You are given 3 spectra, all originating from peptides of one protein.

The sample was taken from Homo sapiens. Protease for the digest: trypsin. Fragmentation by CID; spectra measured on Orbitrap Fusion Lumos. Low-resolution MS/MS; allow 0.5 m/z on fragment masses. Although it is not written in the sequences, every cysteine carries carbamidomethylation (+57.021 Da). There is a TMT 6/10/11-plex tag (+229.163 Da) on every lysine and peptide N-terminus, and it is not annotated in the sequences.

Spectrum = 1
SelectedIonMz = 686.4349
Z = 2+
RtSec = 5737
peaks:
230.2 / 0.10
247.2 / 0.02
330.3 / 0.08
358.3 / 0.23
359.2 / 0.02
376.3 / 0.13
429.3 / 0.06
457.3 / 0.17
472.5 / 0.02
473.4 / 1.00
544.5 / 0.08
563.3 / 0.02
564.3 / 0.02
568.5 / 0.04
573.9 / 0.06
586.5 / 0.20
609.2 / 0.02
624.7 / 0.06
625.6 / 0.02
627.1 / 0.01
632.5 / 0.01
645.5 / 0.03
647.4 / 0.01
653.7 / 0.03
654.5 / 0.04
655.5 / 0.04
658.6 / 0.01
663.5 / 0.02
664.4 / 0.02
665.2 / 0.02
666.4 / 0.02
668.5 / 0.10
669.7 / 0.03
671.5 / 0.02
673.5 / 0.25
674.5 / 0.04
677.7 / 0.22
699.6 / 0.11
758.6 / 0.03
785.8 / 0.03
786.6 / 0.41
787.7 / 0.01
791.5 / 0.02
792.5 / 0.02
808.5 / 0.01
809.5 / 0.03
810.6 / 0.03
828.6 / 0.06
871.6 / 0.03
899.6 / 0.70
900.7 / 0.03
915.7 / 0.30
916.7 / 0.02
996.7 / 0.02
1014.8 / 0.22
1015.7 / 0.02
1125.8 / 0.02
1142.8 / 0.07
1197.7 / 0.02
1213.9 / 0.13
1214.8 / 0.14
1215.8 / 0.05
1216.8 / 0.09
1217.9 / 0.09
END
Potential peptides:
#1 QVSEILPK | 99%
Fragment annotation: 473.4 [y2], 899.6 [b6], 786.6 [b5], 915.7 [y6], 673.5 [b4], 358.3 [b1], 1014.8 [y7], 677.7 [prec-H2O^2], 586.5 [y3], 457.3 [b2], 376.3 [y1], 699.6 [y4], 544.5 [b3], 330.3 [a1], 828.6 [y5], 429.3 [a2], 655.5 [b4-H2O], 568.5 [y3-H2O], 674.5 [b4+i], 758.6 [a5], 645.5 [a4], 900.7 [b6+i], 871.6 [a6], 1015.7 [y7+i], 916.7 [y6+i], 787.7 [b5+i]

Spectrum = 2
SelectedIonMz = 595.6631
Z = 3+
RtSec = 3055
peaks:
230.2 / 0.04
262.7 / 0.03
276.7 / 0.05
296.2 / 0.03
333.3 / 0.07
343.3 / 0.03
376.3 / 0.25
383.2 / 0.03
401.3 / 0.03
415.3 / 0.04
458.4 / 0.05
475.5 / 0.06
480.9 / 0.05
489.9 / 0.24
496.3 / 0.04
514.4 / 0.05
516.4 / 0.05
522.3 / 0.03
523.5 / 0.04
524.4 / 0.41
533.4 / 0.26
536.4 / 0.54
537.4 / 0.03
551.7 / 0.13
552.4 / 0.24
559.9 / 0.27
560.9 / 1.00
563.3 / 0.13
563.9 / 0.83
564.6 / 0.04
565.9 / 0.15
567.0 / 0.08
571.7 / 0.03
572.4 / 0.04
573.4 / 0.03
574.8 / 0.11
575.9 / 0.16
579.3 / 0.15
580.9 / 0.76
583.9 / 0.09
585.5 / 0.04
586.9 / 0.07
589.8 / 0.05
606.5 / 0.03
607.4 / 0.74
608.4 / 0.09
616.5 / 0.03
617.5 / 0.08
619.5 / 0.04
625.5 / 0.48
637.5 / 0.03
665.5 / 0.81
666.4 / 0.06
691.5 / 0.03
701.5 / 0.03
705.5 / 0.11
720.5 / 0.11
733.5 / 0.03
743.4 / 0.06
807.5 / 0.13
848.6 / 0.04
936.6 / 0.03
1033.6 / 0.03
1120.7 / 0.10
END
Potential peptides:
#1 NAHIPSESIACK | 99%
Fragment annotation: 560.9 [y8^2], 665.5 [b4], 580.9 [b9-H2O^2], 607.4 [y3], 536.4 [y2], 625.5 [b10^2], 524.4 [a3], 533.4 [b8^2], 376.3 [y1], 489.9 [b7^2], 552.4 [b3], 807.5 [y5], 720.5 [y4], 705.5 [b11^2], 1120.7 [y8], 608.4 [y3+i], 617.5 [y9^2], 333.3 [b4^2], 666.4 [b4+i], 415.3 [b2], 936.6 [y6], 637.5 [a4], 537.4 [y2+i]

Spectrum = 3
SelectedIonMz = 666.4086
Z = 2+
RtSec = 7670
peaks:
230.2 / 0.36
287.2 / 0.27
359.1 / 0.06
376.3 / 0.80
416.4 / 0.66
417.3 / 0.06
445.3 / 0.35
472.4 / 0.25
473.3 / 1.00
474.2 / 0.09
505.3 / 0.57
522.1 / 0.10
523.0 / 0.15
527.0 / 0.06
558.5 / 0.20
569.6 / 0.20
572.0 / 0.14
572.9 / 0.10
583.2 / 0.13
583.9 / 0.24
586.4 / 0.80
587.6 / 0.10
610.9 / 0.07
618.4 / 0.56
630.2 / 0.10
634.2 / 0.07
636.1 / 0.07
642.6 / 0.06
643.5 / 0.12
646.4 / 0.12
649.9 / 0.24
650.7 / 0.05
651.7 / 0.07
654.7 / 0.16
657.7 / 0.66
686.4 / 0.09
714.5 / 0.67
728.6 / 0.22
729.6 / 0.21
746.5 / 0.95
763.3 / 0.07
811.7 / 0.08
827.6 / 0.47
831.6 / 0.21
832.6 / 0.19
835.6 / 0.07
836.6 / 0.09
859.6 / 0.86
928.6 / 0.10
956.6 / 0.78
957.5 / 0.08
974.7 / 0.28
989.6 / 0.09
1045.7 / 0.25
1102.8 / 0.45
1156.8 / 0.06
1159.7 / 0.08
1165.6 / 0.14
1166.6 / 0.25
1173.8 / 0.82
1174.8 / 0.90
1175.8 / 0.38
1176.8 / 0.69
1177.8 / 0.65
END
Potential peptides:
#1 GWIQLEK | 99%
Fragment annotation: 473.3 [b2], 746.5 [y4], 859.6 [y5], 376.3 [y1], 586.4 [b3], 956.6 [b6], 714.5 [b4], 657.7 [prec-H2O^2], 505.3 [y2], 618.4 [y3], 827.6 [b5], 445.3 [a2], 287.2 [b1], 1045.7 [y6], 728.6 [y4-H2O], 558.5 [a3], 587.6 [b3+i], 928.6 [a6], 474.2 [b2+i], 957.5 [b6+i]

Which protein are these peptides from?
Isoform 3 of Ligand-dependent corepressor (LCOR, Q96JN0-3).